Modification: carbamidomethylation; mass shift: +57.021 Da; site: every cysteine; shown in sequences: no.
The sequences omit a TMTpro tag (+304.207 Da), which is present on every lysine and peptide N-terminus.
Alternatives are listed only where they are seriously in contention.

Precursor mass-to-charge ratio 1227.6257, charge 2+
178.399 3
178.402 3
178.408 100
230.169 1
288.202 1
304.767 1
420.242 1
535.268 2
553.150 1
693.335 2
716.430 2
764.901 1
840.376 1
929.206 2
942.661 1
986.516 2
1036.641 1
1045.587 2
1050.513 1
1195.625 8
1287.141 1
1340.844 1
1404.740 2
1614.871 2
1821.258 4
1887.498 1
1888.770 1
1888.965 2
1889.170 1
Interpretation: DDASM[Oxidation]PLPFDLTDIVSELR, probability 0.90
PTMs: oxidation on M5 | Molecular formula: C101[13C]7H173N23[15N]2O37S | Calculated monoisotopic mass: 2453.2320 Da | Mass error: +2.0 ppm | Matched intensity: 17% | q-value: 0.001 | From protein: Alpha-ketoglutarate-dependent dioxygenase FTO (FTO, Q9C0B1) | Protein positions: 479-497 | Observed mass: 2453.237 Da | Residues the ladder does not order: A3-S4, P6-L7, P8-D10, L11-D13, I14-E17, L18-R19
Fragment annotation: 288.202 -> y2, 420.242 -> b1, 535.268 -> b2, 693.335 -> b4, 716.430 -> y6, 840.376 -> b5, 986.516 -> b7-CH4SO, 1045.587 -> y9, 1050.513 -> b7, 1195.625 -> p-CH4SO^2, 1404.740 -> y12, 1614.871 -> y14

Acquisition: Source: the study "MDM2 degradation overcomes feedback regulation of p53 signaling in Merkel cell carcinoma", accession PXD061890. organism=Homo sapiens. Proteins were digested with trypsin. Acquisition details: instrument Orbitrap Fusion Lumos, fragmentation HCD.